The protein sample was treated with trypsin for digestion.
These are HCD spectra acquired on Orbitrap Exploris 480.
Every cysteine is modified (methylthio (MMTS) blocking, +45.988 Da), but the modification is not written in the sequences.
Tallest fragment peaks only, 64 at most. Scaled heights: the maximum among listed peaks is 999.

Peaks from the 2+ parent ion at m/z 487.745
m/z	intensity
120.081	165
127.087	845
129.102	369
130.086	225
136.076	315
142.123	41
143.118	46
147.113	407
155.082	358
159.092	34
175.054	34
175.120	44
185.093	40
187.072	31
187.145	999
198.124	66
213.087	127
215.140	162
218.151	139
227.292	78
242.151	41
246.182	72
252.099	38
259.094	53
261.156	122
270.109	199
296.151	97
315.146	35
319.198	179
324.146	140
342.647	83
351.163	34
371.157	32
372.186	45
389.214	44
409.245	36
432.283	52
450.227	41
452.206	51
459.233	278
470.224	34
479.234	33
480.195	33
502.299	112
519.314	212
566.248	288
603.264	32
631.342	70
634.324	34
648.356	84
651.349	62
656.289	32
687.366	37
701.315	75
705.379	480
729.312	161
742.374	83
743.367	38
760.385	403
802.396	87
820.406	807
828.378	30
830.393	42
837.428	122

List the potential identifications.
HWQNYVK 0.99

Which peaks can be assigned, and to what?
y1-H2O at 129.102 | y1-NH3 at 130.086 | imm. Y at 136.076 | y1 at 147.113 | imm. W at 159.092 | y2 at 246.182 | a2 at 296.151 | b2 at 324.146 | y3 at 409.245 | b3 at 452.206 | parent-NH3^2 at 479.234 | b4 at 566.248 | y5-NH3 at 634.324 | y5 at 651.349 | a5 at 701.315 | b5 at 729.312 | y6-NH3 at 820.406 | b6 at 828.378 | y6 at 837.428

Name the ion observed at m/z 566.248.
The m/z 566.248 peak is b4, meaning the first 4 residues (HWQN), charge 1+.

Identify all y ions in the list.
y1, y2, y3, y5 and y6.